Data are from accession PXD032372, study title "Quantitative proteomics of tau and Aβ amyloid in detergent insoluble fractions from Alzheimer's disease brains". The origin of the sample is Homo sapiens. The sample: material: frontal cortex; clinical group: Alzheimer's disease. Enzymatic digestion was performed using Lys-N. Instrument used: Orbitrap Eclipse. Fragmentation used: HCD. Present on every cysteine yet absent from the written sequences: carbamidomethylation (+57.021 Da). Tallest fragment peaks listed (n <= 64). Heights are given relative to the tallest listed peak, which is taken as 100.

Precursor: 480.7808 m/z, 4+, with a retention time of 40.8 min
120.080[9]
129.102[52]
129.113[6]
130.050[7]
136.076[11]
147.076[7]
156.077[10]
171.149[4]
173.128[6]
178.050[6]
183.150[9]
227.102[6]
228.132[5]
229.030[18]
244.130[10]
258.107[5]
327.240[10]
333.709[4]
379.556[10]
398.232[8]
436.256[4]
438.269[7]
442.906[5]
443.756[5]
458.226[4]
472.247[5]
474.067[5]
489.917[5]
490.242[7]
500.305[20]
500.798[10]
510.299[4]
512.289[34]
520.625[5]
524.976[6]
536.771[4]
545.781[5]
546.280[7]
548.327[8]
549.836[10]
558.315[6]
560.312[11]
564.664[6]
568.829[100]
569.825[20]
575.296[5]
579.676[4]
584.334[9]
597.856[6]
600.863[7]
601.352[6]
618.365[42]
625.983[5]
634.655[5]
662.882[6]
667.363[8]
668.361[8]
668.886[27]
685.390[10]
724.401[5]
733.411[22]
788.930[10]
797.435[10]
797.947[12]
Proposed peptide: KVVQETVLVEERRVVH, confident, 99%
PTMs: none
Elemental formula: C84H146N26O25
Precursor mass error: -0.6 ppm
Taxon: Homo sapiens
Order not shown by the fragments: K1-V3, V9-E10, R12-V15
Assignments: 129.113 immonium R; 156.077 y1; 258.107 internal QE; 327.240 b3; 333.709 y5 2+; 379.556 y9 3+; 398.232 y6 2+; 438.269 b4-NH3; 458.226 internal VQET; 512.289 y8 2+; 560.312 y9-NH3 2+; 568.829 y9 2+; 584.334 b5; 618.365 y10 2+; 668.361 b6-NH3; 668.886 y11 2+; 685.390 b6; 724.401 y12-H2O 2+; 733.411 y12 2+; 788.930 y13-NH3 2+; 797.435 y13 2+